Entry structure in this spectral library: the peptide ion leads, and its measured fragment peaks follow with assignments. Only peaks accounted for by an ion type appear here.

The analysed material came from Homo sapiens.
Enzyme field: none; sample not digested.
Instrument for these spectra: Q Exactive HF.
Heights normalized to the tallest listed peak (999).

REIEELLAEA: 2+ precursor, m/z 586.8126
84.0451 82 E-H2O immonium
86.0972 753 L/I immonium
90.0556 28 y1
102.0556 199 E immonium
185.1287 31 internal LA
201.0875 831 y2-H2O
219.0980 51 y2
385.7055 67 b6++
442.2490 36 b7++
657.3224 299 b5
742.4123 71 a6
770.4048 999 b6
855.4939 308 a7
883.4902 800 b7
926.5315 176 a8
954.5267 640 b8
Match probability: 99%